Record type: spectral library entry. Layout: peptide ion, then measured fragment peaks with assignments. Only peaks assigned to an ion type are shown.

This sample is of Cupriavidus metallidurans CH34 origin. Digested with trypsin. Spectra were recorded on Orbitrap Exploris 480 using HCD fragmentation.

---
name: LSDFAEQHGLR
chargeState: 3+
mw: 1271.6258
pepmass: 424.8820
mz: [173.13,175.12,308.17,345.22,405.72,479.25,482.28,610.34,739.38,810.42,957.49]
rel_int: [4498,5302,5000,5758,3585,3723,6488,7157,8076,9999,2855]
ion: ["a2","y1","int. HGL","y3","y7 2+","y8 2+","y4","y5","y6","y7","y8"]
Estimated probability: 0.99

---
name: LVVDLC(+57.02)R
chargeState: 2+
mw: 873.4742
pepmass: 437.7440
mz: [112.09,133.04,158.09,175.12,185.16,187.11,213.16,215.10,274.12,318.12,328.19,335.15,431.21,448.23,546.24,563.26,645.30,662.33,761.40]
rel_int: [204,368,272,1556,9926,192,2812,281,209,1283,238,355,505,4914,270,3488,347,9999,1772]
ion: ["immonium R-NH3","immonium C(cam)","y1-NH3","y1","a2","int. VD-CO","b2","int. VD","int. LC(+57.02)","y2-NH3","int. VDL","y2","y3-NH3","y3","y4-NH3","y4","y5-NH3","y5","y6"]
Estimated probability: 0.99

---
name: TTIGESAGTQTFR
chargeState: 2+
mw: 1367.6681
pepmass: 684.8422
mz: [159.08,171.11,175.12,185.09,203.10,298.18,709.36,867.43,996.48,1035.48,1053.49,1166.59]
rel_int: [1176,1576,1787,2966,2956,1522,2290,5639,1716,1326,9999,2788]
ion: ["int. SA","int. IG","y1","b2-H2O","b2","b3-H2O","y6","y8","y9","y10-H2O","y10","y11"]
Estimated probability: 0.99